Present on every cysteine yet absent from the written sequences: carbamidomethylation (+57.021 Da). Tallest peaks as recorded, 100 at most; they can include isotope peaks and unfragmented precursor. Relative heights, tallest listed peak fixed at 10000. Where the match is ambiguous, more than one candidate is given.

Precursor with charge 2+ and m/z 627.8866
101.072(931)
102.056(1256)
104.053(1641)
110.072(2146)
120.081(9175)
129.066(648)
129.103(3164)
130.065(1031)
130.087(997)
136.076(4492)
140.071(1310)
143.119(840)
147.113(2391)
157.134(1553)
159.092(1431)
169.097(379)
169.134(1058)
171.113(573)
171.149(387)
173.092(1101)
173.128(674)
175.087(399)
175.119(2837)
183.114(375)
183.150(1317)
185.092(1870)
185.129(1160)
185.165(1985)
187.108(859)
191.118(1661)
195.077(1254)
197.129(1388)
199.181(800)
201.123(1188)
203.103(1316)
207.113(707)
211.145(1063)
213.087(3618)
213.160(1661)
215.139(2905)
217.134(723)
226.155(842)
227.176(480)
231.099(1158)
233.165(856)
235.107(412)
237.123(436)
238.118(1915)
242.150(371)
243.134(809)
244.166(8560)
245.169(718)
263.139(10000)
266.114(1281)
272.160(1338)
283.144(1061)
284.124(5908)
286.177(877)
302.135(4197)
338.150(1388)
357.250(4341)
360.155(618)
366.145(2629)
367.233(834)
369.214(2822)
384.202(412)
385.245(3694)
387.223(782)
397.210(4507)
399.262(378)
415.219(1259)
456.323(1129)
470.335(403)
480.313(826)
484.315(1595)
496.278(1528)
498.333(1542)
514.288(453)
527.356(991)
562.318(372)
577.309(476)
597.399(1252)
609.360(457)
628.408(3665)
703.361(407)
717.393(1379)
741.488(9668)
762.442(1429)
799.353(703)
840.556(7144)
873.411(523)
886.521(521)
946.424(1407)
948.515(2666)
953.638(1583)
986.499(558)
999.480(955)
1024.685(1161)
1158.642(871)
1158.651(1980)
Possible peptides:
* ETALVLTAVLPK (very high)
Mods: none | Formula: C58H103N13O17 | Precursor mass error: -0.7 ppm | From protein: Cilia- and flagella-associated protein 206 (Tb07.2F2.600, Q57VI3) | Species: Trypanosoma brucei | Residues whose order the peaks leave open: E1-T2, L6-T7
Annotation: y7 at 741.488; y2 at 244.166; y8 at 840.556; b3-H2O at 284.124; b4-H2O at 397.210; y3 at 357.250; b3 at 302.135; int(TALV) at 385.245; b2-H2O at 213.087; y1-H2O at 129.103; y1 at 147.113; y9 at 953.638; b5-H2O at 496.278; int(TAV) at 272.160; a2 at 203.103; b4 at 415.219; a1 at 102.056; y10 at 1024.685; b2 at 231.099; y4 at 456.323; y1-NH3 at 130.087; y5 at 527.356; int(TAL) at 286.177; y2-H2O at 226.155; a4 at 387.223; y2 M+1 at 245.169; b6-H2O at 609.360; b5 at 514.288

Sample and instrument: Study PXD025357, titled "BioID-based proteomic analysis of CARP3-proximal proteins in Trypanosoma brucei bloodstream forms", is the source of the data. Sample origin: Trypanosoma brucei. The sample: material: cells; time: bloodstream form. The sample was digested using trypsin. Which instrument? Q Exactive. Peaks come from MaxQuant's processed lists, in which most multiply charged fragments are given as 1+.